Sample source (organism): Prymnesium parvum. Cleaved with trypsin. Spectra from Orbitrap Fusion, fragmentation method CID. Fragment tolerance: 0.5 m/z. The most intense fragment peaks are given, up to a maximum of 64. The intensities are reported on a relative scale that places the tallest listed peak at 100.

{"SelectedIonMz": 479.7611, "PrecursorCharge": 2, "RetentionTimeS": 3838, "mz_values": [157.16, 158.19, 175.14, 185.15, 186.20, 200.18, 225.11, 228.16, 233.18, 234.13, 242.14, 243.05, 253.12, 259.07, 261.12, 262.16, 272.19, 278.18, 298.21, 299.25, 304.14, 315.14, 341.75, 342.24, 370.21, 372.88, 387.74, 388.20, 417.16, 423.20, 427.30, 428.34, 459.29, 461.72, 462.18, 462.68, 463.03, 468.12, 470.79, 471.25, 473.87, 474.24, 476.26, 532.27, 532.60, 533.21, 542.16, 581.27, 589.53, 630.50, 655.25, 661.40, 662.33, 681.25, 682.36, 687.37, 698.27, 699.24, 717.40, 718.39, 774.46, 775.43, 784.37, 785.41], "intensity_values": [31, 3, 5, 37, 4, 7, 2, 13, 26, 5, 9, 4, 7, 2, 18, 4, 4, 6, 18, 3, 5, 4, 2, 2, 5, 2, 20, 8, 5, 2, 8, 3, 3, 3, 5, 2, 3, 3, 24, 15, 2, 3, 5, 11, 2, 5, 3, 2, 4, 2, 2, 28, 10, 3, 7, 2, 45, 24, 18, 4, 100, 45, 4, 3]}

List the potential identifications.
AILEDIER [99%]

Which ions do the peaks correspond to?
157.16 [a_2]; 175.14 [y_1]; 185.15 [b_2]; 298.21 [b_3]; 304.14 [y_2]; 387.74 [y_6++]; 427.30 [b_4]; 428.34 [b_4 13C]; 470.79 [precursor-H2O++]; 532.27 [y_4]; 661.40 [y_5]; 662.33 [y_5 13C]; 774.46 [y_6]; 775.43 [y_6 13C]; 784.37 [b_7]

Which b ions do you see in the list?
b2, b3, b4 and b7.

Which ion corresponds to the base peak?
Peak at m/z 774.46, assigned y_6: the last 6 residues (LEDIER), charge 1+.

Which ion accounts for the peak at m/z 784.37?
That's b_7 at m/z 784.37, in other words the first 7 residues (AILEDIE), charge 1+.